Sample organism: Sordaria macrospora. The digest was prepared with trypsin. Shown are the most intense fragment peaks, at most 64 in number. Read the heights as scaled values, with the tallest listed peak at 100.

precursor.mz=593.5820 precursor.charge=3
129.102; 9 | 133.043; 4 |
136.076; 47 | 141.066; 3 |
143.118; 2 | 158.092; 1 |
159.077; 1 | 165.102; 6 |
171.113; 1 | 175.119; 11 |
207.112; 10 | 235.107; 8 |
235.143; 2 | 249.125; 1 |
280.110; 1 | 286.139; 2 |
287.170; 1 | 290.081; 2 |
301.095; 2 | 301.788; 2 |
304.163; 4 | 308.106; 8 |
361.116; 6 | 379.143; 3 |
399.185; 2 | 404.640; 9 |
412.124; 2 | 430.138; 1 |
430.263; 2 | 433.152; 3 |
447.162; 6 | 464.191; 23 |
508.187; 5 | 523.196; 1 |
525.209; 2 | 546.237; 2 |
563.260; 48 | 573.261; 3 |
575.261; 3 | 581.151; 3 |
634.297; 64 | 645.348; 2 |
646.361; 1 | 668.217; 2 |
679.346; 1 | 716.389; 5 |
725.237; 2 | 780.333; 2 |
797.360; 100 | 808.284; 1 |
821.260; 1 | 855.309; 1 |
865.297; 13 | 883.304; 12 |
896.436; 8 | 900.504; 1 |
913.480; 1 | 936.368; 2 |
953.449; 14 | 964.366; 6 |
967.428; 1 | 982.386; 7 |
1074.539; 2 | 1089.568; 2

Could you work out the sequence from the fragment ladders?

The precursor at m/z 593.5820, charge 3+, has a neutral mass of 1777.724 Da.

Starting from water plus a proton (19.018), the y series reads from the C-terminus:
y1 175.119: +156.101 = R
y2 304.163: +129.044 = E
y3 464.191: +160.028 = C(+57.02)
y4 563.260: +99.069 = V
y5 634.297: +71.037 = A
y6 797.360: +163.063 = Y
y7 896.436: +99.076 = V
y8 953.449: +57.013 = G
What is left from the last y ion to MH+: 825.28 = a gap (residues unknown)

b ladder, starting at 1.007 for a proton, read from the N-terminus:
b2 308.106: +307.099 = tentatively C(+57.02) + F, order unknown
b3 379.143: +71.037 = A
b4 508.187: +129.044 = E
b5 668.217: +160.030 = C(+57.02)
b6 725.237: +57.020 = G
b8 883.304: +158.067 = tentatively A + S, or G + T, order unknown

The complement of y 953.449 lies 101.05 from b 725.237: T

Partial sequence: [307.099 Da]AEC[Carbamidomethyl]GTGVYAVC[Carbamidomethyl]ER.

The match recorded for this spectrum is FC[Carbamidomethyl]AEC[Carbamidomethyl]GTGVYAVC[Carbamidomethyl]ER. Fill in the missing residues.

307.099: FC[Carbamidomethyl], 307.099 by calculation
Its calculated mass is 1777.722 Da, and the precursor gives 1777.724.

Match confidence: 99%
Peaks accounted for: 133.043 -> imm. C(cam), 136.076 -> imm. Y, 141.066 -> internal GT-H2O, 143.118 -> internal AV-CO, 158.092 -> y1-NH3, 159.077 -> internal GT, 171.113 -> internal AV, 175.119 -> y1, 207.112 -> internal YA-CO, 235.107 -> internal YA, 280.110 -> a2, 290.081 -> internal EC[Carbamidomethyl], 304.163 -> y2, 308.106 -> b2, 361.116 -> internal C[Carbamidomethyl]AE, 379.143 -> b3, 399.185 -> y6^2+, 447.162 -> y3-NH3, 464.191 -> y3, 508.187 -> b4, 546.237 -> y4-NH3, 563.260 -> y4, 634.297 -> y5, 668.217 -> b5, 725.237 -> b6, 780.333 -> y6-NH3, 797.360 -> y6, 855.309 -> a8, 865.297 -> b8-H2O, 883.304 -> b8, 896.436 -> y7, 953.449 -> y8, 964.366 -> b9-H2O